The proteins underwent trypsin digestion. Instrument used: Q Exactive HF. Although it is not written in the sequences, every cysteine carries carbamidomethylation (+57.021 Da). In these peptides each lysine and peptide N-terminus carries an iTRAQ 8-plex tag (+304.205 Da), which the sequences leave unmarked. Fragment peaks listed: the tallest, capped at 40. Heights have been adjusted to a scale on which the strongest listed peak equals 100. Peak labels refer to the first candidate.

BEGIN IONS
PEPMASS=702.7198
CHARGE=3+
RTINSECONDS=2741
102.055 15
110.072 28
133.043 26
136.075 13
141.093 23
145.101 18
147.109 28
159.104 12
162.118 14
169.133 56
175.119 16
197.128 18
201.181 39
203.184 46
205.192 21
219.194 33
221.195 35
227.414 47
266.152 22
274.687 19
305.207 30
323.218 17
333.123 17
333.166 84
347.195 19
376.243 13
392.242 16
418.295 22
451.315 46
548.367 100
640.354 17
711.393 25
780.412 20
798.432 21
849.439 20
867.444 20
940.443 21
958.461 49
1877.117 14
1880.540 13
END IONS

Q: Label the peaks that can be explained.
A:
  133.04 C(cam) immonium
  274.69 y2++
  392.24 b1+
  451.32 y1+
  548.37 y2+
  640.35 b3+
  711.39 b4+
  780.41 b5-H2O+
  849.44 y13-NH3++
  940.44 b6-H2O+
  958.46 b6+

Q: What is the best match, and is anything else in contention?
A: SFTASCPVSAFVPK
Est. probability: 0.99

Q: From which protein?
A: Oxaloacetate tautomerase FAHD1, mitochondrial (FAHD1, A0A452DVL0), residues 124 to 137.

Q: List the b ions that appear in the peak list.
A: b1, b3, b4 and b6.